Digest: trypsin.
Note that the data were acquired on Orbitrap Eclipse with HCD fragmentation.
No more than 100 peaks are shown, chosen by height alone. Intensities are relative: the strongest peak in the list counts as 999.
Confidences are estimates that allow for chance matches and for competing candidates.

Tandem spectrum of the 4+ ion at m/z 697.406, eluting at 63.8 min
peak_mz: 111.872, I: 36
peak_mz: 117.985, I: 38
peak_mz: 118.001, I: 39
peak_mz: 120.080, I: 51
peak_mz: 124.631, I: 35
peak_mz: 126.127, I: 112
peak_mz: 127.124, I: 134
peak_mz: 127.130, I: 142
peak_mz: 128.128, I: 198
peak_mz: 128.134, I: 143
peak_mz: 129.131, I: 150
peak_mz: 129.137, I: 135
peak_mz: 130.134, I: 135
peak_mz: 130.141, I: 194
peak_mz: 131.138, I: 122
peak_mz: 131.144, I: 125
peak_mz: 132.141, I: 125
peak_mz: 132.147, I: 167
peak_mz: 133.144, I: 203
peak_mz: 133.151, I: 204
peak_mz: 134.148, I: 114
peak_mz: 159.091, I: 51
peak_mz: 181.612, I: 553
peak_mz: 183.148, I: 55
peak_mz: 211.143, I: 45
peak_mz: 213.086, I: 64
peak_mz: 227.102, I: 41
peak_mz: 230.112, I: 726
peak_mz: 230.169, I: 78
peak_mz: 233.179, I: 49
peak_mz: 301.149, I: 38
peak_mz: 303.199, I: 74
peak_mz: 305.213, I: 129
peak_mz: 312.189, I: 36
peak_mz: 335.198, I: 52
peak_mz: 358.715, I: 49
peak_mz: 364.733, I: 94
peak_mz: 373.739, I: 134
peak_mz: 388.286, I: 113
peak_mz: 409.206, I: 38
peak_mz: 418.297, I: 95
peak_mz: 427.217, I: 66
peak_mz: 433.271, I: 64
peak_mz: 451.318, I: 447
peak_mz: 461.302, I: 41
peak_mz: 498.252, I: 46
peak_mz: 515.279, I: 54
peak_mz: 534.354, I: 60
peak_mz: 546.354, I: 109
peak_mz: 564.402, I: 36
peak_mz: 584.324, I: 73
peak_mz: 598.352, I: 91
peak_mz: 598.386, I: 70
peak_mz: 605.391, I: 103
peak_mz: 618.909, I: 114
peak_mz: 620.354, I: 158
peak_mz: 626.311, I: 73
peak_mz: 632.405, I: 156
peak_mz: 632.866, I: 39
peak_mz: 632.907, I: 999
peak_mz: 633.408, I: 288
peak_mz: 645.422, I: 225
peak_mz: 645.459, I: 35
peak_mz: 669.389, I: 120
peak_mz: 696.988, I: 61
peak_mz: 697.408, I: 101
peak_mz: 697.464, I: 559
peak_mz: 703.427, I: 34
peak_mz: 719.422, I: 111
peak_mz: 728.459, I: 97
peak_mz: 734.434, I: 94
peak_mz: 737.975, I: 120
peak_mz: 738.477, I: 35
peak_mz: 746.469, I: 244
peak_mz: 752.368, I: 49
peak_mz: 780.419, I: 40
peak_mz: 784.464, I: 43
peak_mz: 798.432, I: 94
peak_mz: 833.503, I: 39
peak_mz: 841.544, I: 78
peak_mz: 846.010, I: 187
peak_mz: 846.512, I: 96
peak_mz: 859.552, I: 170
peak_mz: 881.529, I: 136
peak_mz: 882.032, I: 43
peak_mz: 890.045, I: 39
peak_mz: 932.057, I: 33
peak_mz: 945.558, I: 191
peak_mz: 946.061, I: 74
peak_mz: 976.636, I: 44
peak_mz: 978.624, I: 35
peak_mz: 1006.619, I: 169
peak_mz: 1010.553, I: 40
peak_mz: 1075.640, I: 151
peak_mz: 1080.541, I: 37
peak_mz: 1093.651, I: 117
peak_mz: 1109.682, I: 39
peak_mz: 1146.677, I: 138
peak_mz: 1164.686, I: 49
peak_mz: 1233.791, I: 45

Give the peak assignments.
b6^2 632.91
y1 451.32
b6^2 13C 633.41
reporter ion 133.15
reporter ion 133.14
reporter ion 128.13
reporter ion 130.14
b12^2 945.56
b10^2 846.01
reporter ion 132.15
b3 620.35
reporter ion 129.13
reporter ion 128.13
reporter ion 127.13
b11^2 881.53
reporter ion 130.13
reporter ion 129.14
reporter ion 127.12
whole tag 305.21
reporter ion 131.14
reporter ion 132.14
reporter ion 131.14
b8^2 737.98
y3 669.39
reporter ion 134.15
reporter ion 126.13
b4 719.42
y3-CH4SO 605.39
precursor^4 697.41
b10^2 13C 846.51
b1 418.30
y4 798.43
y4-CH4SO 734.43
y2 598.35
b12^2 13C 946.06
y3-CH4SO^2 303.20
internal-PLTDAQ 626.31
internal-PLTD 427.22
y2-CH4SO 534.35
y3^2 335.20
internal-PLTDA 498.25
b11^2 13C 882.03
y4-H2O 780.42
y5-CH4SO 833.50
internal-PLT 312.19
b8^2 13C 738.48
internal-VLK[TMTpro] 645.46

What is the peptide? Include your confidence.
[TMTpro]-LSDVLK[TMTpro]PLTDAQVEAM[Oxidation]K[TMTpro] - 99%